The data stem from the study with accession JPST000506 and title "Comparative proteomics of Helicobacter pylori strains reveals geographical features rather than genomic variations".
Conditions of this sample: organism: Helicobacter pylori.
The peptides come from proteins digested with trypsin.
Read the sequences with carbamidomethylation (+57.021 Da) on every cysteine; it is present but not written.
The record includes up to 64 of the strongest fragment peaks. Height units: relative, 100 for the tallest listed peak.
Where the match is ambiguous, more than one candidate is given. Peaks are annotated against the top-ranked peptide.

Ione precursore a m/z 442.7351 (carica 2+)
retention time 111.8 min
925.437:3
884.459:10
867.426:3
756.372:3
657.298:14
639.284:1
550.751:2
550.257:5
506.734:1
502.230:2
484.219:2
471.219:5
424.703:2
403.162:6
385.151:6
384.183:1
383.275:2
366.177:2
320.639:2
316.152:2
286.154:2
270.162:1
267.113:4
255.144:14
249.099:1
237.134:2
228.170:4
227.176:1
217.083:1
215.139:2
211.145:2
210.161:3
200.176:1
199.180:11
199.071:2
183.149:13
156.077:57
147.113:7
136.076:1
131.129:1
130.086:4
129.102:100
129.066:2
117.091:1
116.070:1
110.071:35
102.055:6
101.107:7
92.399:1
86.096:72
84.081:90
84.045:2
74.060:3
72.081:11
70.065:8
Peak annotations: 72.08 (Imm-V), 84.05 (Imm-E-H2O), 84.08 (Imm-K-NH3), 101.11 (a1), 102.06 (Imm-E), 110.07 (Imm-H), 156.08 (y1), 200.18 (a2), 210.16 (b2-H2O), 211.15 (b2-NH3), 228.17 (b2), 237.13 (y2-H2O), 255.14 (y2), 316.15 (internal SEV), 366.18 (y3-H2O), 384.18 (y3), 385.15 (internal WSE-H2O), 403.16 (internal WSE), 471.22 (y4), 502.23 (internal VWSE), 639.28 (y5-H2O), 657.30 (y5), 756.37 (y6), 884.46 (parent)
What it could be:
1. KVWSEVH	very strong, 99%
PTMs: none | Mass error: +0.5 ppm | Cleavages seen: 6 of 6 | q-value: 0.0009 | Order not shown by the fragments: none